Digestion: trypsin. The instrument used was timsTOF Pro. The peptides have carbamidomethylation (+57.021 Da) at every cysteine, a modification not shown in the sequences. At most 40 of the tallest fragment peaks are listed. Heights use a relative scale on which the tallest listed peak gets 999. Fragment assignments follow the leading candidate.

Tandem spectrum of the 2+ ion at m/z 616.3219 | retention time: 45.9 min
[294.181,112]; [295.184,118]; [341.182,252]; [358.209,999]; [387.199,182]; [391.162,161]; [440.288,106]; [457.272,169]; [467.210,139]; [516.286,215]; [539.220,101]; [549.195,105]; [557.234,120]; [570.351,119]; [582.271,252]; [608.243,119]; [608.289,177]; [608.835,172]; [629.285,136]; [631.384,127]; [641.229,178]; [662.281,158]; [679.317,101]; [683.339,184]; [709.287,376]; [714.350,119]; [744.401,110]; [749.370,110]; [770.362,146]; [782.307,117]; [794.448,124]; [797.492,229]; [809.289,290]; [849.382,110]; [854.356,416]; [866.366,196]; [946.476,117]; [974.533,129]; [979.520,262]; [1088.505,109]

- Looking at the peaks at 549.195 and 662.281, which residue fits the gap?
  With a residue mass of 113.084, leucine or isoleucine (L/I) matches the gap of 113.086.

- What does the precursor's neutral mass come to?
  Multiplying (m/z − 1.00728) by 2 gives a neutral mass of 1230.629 Da.

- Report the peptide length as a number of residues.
  11 residues in total.

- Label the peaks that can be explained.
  {"y(3)": 358.209, "y(3)-17": 341.182, "y(7)": 797.492, "y(4)": 457.272, "b(6)": 662.281, "y(5)": 570.351, "internal NILV": 440.288, "b(5)": 549.195}

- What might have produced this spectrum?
  SSEMNILVPNK (very strong)

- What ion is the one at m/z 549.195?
  The ion b(5) accounts for m/z 549.195: the first 5 residues (SSEMN), charge 1+.

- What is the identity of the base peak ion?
  The identity of the m/z 358.209 peak is y(3): the last 3 residues (PNK), charge 1+.

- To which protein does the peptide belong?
  Adenylyl cyclase-associated protein (cap1, A0A8C9XIH5, Sander lucioperca), residues 432 to 442.